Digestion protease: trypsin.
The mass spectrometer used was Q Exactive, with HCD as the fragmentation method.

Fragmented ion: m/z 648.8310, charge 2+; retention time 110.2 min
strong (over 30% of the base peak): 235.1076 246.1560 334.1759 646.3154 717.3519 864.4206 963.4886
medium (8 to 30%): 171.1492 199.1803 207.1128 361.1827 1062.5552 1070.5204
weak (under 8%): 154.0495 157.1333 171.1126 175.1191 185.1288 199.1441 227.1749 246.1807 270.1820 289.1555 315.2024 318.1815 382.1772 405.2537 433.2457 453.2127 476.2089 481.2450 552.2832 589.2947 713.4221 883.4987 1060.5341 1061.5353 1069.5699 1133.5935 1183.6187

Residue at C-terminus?
R (arginine).

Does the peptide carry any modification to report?
No modification to report.

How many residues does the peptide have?
Peptide length = 12 residues.

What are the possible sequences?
{"YAVVFAGIDDAR": "high, 99%"}

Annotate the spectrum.
864.4206 y8 | 235.1076 b2 | 963.4886 y9 | 717.3519 y7 | 646.3154 y6 | 334.1759 b3 | 246.1560 y2 | 207.1128 a2 | 1062.5552 y10 | 361.1827 y3 | 171.1492 VV-CO internal | 199.1441 VV internal | 175.1191 y1 | 171.1126 AV internal | 1133.5935 y11 | 476.2089 y4 | 433.2457 b4 | 589.2947 y5 | 270.1820 AVV internal | 318.1815 VFA internal

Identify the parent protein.
3-hydroxyacyl-[acyl-carrier-protein] dehydratase FabZ (fabZ, O66468), residues 82 to 93.

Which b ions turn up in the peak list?
b2, b3 and b4.

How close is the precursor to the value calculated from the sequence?
Error in ppm: -2.7 (calculated m/z 648.8328).